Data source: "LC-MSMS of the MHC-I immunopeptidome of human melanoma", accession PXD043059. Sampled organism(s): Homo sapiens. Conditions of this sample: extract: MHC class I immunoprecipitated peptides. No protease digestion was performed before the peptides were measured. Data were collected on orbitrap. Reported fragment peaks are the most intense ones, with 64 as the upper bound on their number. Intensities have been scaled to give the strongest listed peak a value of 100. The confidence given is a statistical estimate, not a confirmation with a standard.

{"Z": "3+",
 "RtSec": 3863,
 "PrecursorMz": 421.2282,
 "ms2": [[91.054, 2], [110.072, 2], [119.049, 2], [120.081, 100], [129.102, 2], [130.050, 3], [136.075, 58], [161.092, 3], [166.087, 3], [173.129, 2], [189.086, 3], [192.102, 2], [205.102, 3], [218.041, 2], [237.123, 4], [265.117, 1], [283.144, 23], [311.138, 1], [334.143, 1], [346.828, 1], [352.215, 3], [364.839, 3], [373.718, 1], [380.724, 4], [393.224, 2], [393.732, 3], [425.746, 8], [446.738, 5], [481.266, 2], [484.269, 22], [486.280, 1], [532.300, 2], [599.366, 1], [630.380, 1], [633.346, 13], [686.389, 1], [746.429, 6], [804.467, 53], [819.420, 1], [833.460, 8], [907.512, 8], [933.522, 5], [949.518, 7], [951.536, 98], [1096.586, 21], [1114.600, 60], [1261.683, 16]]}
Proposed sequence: FYTSITRARF
Estimated probability: 99%
Modifications: none
Intensity explained: 73%
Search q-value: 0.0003
Observed mass: 1260.663 Da
Residues the ladder does not order: S4-R7, A8-R9
Fragment ions: 120.081 [imm. F] | 951.536 [y8+] | 1114.600 [y9+] | 136.075 [imm. Y] | 283.144 [a2+] | 1096.586 [b9+] | 633.346 [y5-NH3+] | 425.746 [y7++] | 833.460 [y7-NH3+] | 746.429 [y6-NH3+] | 933.522 [y8-H2O+] | 237.123 [int YT-CO] | 189.086 [int TS] | 161.092 [int TS-CO] | 166.087 [y1+] | 532.300 [y4-NH3+] | 393.224 [y3+] | 265.117 [int YT] | 311.138 [b2+] | 373.718 [y6-NH3++]